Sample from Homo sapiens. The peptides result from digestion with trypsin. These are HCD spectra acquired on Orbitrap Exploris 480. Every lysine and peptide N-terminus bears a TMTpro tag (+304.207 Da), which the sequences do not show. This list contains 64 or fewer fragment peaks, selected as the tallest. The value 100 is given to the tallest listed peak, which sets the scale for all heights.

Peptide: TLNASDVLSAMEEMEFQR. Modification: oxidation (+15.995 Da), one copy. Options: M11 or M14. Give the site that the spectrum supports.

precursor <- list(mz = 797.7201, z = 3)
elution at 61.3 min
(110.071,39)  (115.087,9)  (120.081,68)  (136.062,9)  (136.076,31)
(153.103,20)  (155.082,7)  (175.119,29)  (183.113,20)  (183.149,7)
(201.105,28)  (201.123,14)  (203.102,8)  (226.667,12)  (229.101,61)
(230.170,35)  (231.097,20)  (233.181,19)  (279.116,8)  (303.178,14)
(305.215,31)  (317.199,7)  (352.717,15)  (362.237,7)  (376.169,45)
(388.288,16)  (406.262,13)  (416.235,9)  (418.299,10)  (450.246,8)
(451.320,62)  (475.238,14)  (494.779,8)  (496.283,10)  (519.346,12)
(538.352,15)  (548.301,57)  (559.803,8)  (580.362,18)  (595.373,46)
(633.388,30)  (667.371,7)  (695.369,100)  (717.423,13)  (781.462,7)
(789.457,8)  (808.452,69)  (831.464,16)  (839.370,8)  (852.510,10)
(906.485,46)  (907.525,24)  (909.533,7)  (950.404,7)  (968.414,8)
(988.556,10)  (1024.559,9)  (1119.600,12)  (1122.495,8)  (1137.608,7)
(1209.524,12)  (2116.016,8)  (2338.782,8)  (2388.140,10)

The answer is M11, corresponding to TLNASDVLSAM[Oxidation]EEMEFQR. The modification must be on M11, not on M14, to fit y6 at 839.370 and y7 at 968.414.

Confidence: 99%
Marked peaks: 120.081: imm. F, 175.119: y1, 303.178: y2, 305.215: intact tag, 406.262: b1, 450.246: y3, 519.346: b2, 633.388: b3, 839.370: y6, 906.485: b6, 950.404: y7-H2O, 968.414: y7, 1122.495: y9-CH4SO, 1209.524: y10-CH4SO